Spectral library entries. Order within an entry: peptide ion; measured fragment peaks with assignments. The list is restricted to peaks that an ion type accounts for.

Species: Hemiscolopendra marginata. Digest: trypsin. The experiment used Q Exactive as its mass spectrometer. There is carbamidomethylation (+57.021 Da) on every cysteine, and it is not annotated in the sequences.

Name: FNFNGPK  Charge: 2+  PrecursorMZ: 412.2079
(70.066 : 44) [P immonium]
(84.081 : 37) [K-NH3 immonium]
(87.056 : 16) [N immonium]
(120.081 : 1000) [F immonium]
(129.102 : 25) [y1-H2O]
(147.113 : 18) [y1]
(226.156 : 15) [y2-H2O]
(244.165 : 54) [y2]
(245.091 : 34) [b2-NH3]
(262.117 : 40) [b2]
(301.187 : 109) [y3]
(398.202 : 24) [y4-NH3]
(415.229 : 22) [y4]
(562.298 : 55) [y5]
(659.315 : 18) [y6-NH3]
(676.343 : 32) [y6]
Estimated confidence: confident

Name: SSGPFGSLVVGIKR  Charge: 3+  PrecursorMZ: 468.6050
(117.066 : 34) [SG-CO internal]
(120.081 : 636) [F immonium]
(127.087 : 1000) [GP-CO internal]
(145.061 : 38) [SG internal]
(147.076 : 836) [a2]
(155.081 : 655) [GP internal]
(157.060 : 414) [b2-H2O]
(173.128 : 42) [SL-CO internal]
(175.071 : 359) [b2]
(175.119 : 456) [y1]
(177.102 : 78) [FG-CO internal]
(185.165 : 33) [LV-CO internal]
(201.124 : 47) [SL internal]
(205.097 : 80) [FG internal]
(213.161 : 27) [LV internal]
(214.082 : 228) [b3-H2O]
(217.133 : 433) [PF-CO internal]
(240.134 : 191) [GSL-H2O internal]
(245.128 : 158) [PF internal]
(258.144 : 114) [GSL internal]
(274.119 : 77) [FGS-H2O internal]
(286.188 : 32) [y2-NH3]
(286.698 : 44) [y5++]
(292.129 : 166) [FGS internal]
(302.149 : 159) [GPF internal]
(303.215 : 151) [y2]
(357.213 : 86) [GSLV internal]
(389.179 : 38) [SGPF internal]
(391.574 : 29) [y11+++]
(392.773 : 27) [y7++]
(405.211 : 26) [FGSL internal]
(416.297 : 88) [y3]
(456.292 : 34) [y4-NH3]
(464.798 : 155) [y9++]
(473.319 : 893) [y4]
(502.262 : 91) [PFGSL internal]
(538.332 : 82) [y10++]
(572.387 : 979) [y5]
(601.332 : 37) [PFGSLV internal]
(671.455 : 476) [y6]
(784.544 : 162) [y7]
(871.569 : 133) [y8]
(928.591 : 384) [y9]
(1075.660 : 165) [y10]
Estimated confidence: confident

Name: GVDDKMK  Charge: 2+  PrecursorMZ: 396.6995
(72.081 : 297) [V immonium]
(84.081 : 132) [K-NH3 immonium]
(129.102 : 1000) [a2]
(130.088 : 19) [y1-NH3]
(147.113 : 28) [y1]
(157.098 : 106) [b2]
(278.153 : 26) [y2]
(406.249 : 32) [y3]
(490.197 : 23) [DDKM internal]
(636.301 : 74) [y5]
Estimated confidence: confident